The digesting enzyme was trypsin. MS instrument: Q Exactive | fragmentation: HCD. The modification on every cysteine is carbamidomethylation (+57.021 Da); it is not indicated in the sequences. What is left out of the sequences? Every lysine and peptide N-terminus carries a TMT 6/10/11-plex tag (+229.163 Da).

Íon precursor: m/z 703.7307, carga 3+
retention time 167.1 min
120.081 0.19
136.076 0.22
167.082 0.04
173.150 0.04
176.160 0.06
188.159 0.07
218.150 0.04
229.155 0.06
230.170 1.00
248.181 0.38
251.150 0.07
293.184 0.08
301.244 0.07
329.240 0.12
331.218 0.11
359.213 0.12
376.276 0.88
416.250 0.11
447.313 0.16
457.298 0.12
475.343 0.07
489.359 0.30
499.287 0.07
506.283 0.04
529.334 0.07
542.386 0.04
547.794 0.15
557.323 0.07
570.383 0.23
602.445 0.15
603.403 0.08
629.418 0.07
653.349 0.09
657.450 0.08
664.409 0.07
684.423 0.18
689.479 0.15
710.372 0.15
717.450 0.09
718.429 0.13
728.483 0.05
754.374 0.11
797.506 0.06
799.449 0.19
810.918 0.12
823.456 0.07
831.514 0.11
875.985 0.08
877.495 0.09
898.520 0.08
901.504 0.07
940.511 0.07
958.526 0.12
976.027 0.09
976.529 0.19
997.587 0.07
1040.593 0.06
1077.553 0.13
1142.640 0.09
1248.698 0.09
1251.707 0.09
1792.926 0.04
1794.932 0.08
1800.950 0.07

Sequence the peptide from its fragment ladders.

Precursor (3+) at m/z 703.7307: neutral mass 2108.170 Da.

y series from the C-terminal end, starting value H2O + H+ (19.018):
y1 376.276: +357.258 = K(+229.16)
y2 489.359: +113.083 = L/I
y3 602.445: +113.086 = L/I
y4 689.479: +87.034 = S
From the last y ion to the intact peptide (MH+): 1419.70 = residues left unassigned

b ions: N-terminus first, starting mass one proton (1.007):
b1 359.213: +358.206 = E with the terminal +229.16
b2 506.283: +147.070 = F
b3 653.349: +147.066 = F
b4 710.372: +57.023 = G
b5 823.456: +113.084 = L/I

From b 823.456, y 689.479 and the neutral mass: 597.25 = residues left unassigned

That gives EFFGL[597.25]SLLK; these steps do not settle the rest. Any L could be I.

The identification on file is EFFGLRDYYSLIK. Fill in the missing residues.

597.25 = RDYY (calculated 597.255)
The whole peptide comes to 2108.171 Da, against 2108.170 measured.

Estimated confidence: firm
Assigned peaks: immonium F at 120.081, immonium Y at 136.076, tag ion at 230.170, a1 at 331.218, b1 at 359.213, y1 at 376.276, y2 at 489.359, b2 at 506.283, b7^2 at 547.794, y3 at 602.445, b3 at 653.349, y4 at 689.479, b4 at 710.372, b10^2 at 754.374, b11^2 at 810.918, b5 at 823.456, y12^2 at 875.985, y6-H2O at 997.587, b7-NH3 at 1077.553